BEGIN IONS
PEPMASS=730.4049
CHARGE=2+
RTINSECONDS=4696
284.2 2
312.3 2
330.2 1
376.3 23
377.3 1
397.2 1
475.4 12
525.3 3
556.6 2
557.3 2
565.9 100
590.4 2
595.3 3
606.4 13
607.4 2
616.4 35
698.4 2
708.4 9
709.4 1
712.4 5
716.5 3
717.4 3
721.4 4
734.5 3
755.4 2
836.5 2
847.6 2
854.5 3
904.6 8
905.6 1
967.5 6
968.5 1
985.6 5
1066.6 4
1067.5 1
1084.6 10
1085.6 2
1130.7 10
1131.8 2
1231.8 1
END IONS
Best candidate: EVTPEGLQMVK[TMT6plex]
Confidence: very high
Elemental formula: C61[13C]4H111N14[15N]O20S
Theoretical neutral mass: 1458.7955 Da
Mass error: -0.2 ppm
Bond coverage: 8 of 10
Species: Homo sapiens
Order not fixed by the main ion series: E1-V2, P4-E5
Peak annotations:
376.3	y1
475.4	y2
606.4	y3
734.5	y4
847.6	y5
904.6	y6
1130.7	y8
565.9	y8²⁺
616.4	y9²⁺
330.2	b3
854.5	b8
985.6	b9
1084.6	b10
716.5	y4-H2O
717.4	y4-NH3
595.3	b6-H2O
708.4	b7-H2O
836.5	b8-H2O
967.5	b9-H2O
1066.6	b10-H2O
721.4	prec-H2O²⁺
377.3	y1 iso1
905.6	y6 iso1
1085.6	b10 iso1
1131.8	y8 iso1

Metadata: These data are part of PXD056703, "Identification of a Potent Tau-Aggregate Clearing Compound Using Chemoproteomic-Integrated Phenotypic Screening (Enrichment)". Material from Homo sapiens was analysed. Experimental condition: strain: SH-SY5Y; material: cell lysate; extract: streptavidin enrichment of probe-labelled proteins. Cleavage enzyme: trypsin. Recorded with CID fragmentation (instrument: Orbitrap Fusion Lumos). Fragment m/z values are accurate only to about 0.5.